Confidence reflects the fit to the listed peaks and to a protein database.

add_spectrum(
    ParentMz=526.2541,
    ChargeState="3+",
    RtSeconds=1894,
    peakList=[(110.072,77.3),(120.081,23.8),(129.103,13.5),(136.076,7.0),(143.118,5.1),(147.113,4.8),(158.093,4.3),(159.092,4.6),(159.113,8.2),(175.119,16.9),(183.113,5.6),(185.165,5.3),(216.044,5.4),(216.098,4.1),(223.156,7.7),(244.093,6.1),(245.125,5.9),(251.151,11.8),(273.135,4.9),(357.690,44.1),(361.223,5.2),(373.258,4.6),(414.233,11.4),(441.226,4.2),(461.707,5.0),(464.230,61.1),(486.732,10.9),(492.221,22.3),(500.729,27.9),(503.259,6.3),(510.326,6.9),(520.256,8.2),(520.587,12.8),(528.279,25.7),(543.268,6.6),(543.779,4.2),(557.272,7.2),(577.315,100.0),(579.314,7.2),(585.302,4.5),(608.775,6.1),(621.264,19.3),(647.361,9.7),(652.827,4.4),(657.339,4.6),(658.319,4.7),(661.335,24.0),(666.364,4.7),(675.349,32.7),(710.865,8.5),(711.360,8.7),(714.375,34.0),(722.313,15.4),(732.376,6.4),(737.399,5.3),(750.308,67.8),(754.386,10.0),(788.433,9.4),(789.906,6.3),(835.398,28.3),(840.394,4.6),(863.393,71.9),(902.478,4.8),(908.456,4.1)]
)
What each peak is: 577.32 = y5; 110.07 = imm. H; 863.39 = b7; 750.31 = b6; 464.23 = y4; 357.69 = y6 2+; 714.38 = y6; 835.40 = a7; 500.73 = b8 2+; 492.22 = b4; 621.26 = b5; 175.12 = y1; 722.31 = a6; 520.59 = parent-NH3 3+; 251.15 = internal LH; 414.23 = y7 2+; 520.26 = parent-H2O 3+; 223.16 = internal LH-CO; 557.27 = b9 2+; 136.08 = imm. Y; 608.78 = b10 2+; 245.13 = y2-NH3; 361.22 = y3; 158.09 = y1-NH3
Possible sequences:
1) RYGDEELHLCVSR (0.99)
Mods: none
Molecular formula: C66H105N21O22S
Calculated monoisotopic mass: 1575.7464 Da
Precursor mass error: -3.7 ppm
Share of listed intensity explained: 67%
Source protein: Insulin receptor (INSR, P06213)
Location: 890-902
Species: Homo sapiens
Observed mass: 1575.740 Da
Stretches of unproven order: R1-D4, V11-S12

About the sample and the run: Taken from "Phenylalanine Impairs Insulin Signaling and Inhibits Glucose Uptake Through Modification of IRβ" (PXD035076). Sampled organism(s): Homo sapiens. For digestion, trypsin was used. Mass spectrometer: Orbitrap Fusion Lumos. Fragmentation method: HCD.